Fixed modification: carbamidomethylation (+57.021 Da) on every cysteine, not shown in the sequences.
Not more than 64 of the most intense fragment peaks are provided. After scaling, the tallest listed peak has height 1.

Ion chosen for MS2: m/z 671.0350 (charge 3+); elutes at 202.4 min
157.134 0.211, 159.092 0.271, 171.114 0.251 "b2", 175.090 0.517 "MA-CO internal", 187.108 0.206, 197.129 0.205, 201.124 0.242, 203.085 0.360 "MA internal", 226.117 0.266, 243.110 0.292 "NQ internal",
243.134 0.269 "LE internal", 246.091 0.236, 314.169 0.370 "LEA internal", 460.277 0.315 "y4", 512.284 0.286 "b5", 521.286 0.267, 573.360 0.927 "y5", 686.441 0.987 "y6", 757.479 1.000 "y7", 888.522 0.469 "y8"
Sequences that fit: {"AVNQVGAAPSDLMAILEALK": "90%"}
Calculated mass: 2010.0820 Da | Backbone bonds with an ion: 7 of 19 | Protein: Flagellar P-ring protein (flgI, Q9I4P5) | Protein positions: 338-357 | Organism: Pseudomonas aeruginosa | Measured neutral mass: 2010.083 Da | Residues whose order the peaks leave open: A1-V2, N3-V5, G6-L12, E17-K20

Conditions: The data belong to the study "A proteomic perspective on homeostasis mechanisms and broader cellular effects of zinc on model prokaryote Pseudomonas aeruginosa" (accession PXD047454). The biological source of the sample is Pseudomonas aeruginosa PAO1. Conditions of this sample: material: cells; medium: M9 minimal medium; time: 16 h (mid-log phase). Proteins were proteolysed with trypsin. The instrument in this experiment was Q Exactive.